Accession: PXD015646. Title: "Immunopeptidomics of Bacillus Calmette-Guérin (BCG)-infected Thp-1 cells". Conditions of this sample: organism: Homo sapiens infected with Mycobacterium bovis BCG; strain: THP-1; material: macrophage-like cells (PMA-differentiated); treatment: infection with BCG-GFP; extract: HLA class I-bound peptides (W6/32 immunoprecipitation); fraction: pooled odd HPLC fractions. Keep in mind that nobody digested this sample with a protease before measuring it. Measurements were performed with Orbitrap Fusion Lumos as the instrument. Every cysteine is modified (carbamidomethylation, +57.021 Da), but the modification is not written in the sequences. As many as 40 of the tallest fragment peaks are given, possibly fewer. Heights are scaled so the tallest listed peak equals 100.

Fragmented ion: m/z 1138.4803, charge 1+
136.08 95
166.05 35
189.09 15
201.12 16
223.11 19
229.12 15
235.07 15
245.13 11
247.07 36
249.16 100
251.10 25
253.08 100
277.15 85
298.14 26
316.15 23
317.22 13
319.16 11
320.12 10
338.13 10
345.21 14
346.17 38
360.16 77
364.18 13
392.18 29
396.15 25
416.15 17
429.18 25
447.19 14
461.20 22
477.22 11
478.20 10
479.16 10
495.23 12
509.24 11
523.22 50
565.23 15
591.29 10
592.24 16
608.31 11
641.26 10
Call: YLMDLSYSM[Oxidation]
Confidence in the match: very high, 99%
PTMs: oxidation on M9
Elemental formula: C50H75N9O17S2
Precursor mass error: +0.7 ppm
Intensity explained: 78%
Bonds covered: 5 of 8
Measured neutral mass: 1137.473 Da
Order not shown by the fragments: Y1-L2, M3-D4, L5-S6
Fragment ions:
136.08 95 Y immonium
166.05 35 y1+
189.09 15 y2-CH4SO+
201.12 16 LS internal
223.11 19 SY-CO internal
229.12 15 DL internal
235.07 15 y2-H2O+
245.13 11 LM internal
247.07 36 MD internal
249.16 100 a2+
251.10 25 SY internal
253.08 100 y2+
277.15 85 b2+
298.14 26 DLS-H2O internal
316.15 23 DLS internal
317.22 13 ?
319.16 11 ?
320.12 10 SYS-H2O internal
338.13 10 SYS internal
345.21 14 ?
346.17 38 LSY-H2O internal
360.16 77 LMD internal
364.18 13 LSY internal
392.18 29 ?
396.15 25 ?
416.15 17 y3+
429.18 25 ?
447.19 14 MDLS internal
461.20 22 ?
477.22 11 ?
478.20 10 ?
479.16 10 ?
495.23 12 a4+
509.24 11 ?
523.22 50 b4+
565.23 15 ?
591.29 10 ?
592.24 16 ?
608.31 11 ?
641.26 10 ?